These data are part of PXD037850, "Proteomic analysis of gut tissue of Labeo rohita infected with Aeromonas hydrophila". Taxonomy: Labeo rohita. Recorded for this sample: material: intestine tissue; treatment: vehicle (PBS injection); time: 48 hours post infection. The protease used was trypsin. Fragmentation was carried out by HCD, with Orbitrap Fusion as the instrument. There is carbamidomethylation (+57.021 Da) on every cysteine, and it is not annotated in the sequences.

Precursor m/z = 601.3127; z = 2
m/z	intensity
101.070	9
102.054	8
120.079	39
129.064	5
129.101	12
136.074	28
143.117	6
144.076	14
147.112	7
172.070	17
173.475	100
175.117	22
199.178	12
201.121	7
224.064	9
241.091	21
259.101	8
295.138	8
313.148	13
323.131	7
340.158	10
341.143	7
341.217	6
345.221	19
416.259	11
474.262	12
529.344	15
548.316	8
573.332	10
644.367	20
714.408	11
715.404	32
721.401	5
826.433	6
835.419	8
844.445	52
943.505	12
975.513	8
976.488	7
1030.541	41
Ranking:
1. [+43.0058]-QSVEADIAGLR [0.85]
2. anything else [0.15]
Formula: C49H84N16O19
Theoretical neutral mass: 1200.6099 Da
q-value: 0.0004
Neutral mass: 1200.611 Da
Assignments:
imm. Q	101.070
imm. E	102.054
internal-AG	129.064
a1	144.076
b1	172.070
y1	175.117
b2-H2O	241.091
b2	259.101
b3-H2O	340.158
b3-NH3	341.143
y3	345.221
y4	416.259
y5	529.344
y6	644.367
y7	715.404
y8-H2O	826.433
y8	844.445
y9	943.505
y10	1030.541